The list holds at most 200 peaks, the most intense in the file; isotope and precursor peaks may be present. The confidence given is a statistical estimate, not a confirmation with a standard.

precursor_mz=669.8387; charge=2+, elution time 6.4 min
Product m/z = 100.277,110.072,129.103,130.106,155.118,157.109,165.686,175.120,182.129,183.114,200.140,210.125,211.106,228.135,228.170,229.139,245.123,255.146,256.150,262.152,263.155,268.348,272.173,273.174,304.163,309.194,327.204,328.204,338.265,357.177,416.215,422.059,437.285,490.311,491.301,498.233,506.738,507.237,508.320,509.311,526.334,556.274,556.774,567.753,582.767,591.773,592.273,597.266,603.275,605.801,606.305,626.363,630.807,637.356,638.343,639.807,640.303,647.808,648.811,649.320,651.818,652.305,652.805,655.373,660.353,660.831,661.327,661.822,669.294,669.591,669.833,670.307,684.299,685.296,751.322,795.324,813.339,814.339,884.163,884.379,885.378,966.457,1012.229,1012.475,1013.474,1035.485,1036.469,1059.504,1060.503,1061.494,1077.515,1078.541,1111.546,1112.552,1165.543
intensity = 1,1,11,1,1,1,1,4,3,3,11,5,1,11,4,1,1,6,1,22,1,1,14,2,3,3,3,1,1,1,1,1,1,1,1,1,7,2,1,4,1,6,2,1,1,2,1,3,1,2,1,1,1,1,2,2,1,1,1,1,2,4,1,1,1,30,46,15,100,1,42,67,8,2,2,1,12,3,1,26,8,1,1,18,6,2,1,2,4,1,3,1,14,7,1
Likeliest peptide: QVVKAESGYDSR (confidence 99%)
Modifications: none
Elemental formula: C56H91N17O21
Error: +4.0 ppm
Bonds covered: 9 of 11
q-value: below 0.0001
Protein match: Lytic transglycosylase catalytic (DEACI_0242, A0A8S0X709)
Residues: 112-123
Organism: Acididesulfobacillus acetoxydans
Peaks accounted for:
ion	m/z
y1-H2O+	157.109
y1+	175.120
a2+	200.140
b2-H2O+	210.125
b2-NH3+	211.106
b2+	228.135
internal-VK	228.170
b2+ isotope	229.139
y2-NH3+	245.123
y2+	262.152
y2+ isotope	263.155
b3-H2O+	309.194
b3+	327.204
b3+ isotope	328.204
internal-KAES	416.215
b4-H2O+	437.285
y9-NH3++	498.233
y9++	506.738
y9++ isotope	507.237
b5-H2O+	508.320
b5-NH3+	509.311
b5+	526.334
y10++	556.274
y10++ isotope	556.774
y5+	597.266
y11++	605.801
y11++ isotope	606.305
b6-NH3+	638.343
b6+	655.373
p-H2O++	660.831
p-NH3++	661.327
p++	669.833
y6+	684.299
y7-H2O+	795.324
y7+	813.339
y7+ isotope	814.339
y8+	884.379
y8+ isotope	885.378
y9+	1012.475
y9+ isotope	1013.474
b10-H2O+	1059.504
b10-NH3+	1060.503
b10+	1077.515
y10+	1111.546
y10+ isotope	1112.552

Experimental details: The biological material was derived from Acididesulfobacillus acetoxydans. Experimental condition: strain: DSM 29876; material: cells; medium: anoxic basal medium with glycerol and yeast extract; time: mid-exponential phase; treatment: sulfate as electron acceptor (20 mM sulfate). Protease for the digest: trypsin. Setup: Orbitrap Exploris 480, HCD.